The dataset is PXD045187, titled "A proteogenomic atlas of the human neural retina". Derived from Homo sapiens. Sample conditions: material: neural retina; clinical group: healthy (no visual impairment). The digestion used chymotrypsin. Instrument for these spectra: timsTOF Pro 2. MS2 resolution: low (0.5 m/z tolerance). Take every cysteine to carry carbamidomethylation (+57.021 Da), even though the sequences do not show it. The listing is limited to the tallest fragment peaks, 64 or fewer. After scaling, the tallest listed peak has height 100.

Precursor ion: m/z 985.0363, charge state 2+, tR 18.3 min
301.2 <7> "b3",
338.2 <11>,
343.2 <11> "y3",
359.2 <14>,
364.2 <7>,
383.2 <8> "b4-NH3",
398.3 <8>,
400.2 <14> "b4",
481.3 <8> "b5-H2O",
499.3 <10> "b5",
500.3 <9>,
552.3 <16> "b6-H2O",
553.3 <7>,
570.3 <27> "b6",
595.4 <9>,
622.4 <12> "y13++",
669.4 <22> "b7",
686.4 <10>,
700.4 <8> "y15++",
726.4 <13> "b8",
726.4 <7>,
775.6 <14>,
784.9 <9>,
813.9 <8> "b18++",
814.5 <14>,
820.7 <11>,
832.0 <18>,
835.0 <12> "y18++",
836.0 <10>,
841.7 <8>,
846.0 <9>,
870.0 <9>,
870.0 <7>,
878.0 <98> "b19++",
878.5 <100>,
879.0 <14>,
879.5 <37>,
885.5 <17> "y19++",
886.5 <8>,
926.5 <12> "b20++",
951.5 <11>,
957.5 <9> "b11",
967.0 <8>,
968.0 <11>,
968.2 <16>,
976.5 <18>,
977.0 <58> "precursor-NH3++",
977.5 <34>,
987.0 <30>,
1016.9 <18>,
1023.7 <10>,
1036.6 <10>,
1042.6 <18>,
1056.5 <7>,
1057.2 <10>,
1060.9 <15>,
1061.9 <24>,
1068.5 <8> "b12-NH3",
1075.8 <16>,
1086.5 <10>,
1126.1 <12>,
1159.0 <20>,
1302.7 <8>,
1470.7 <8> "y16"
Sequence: QATVVAVGSGSKGKGGEIQPV [0.99]
Calculated monoisotopic mass: 1968.0640 Da
Cleavages seen: 11 of 20
Peptide ends: one end was not made by the enzyme
Stretches of unproven order: Q1-A2, S9-S11, K12-I18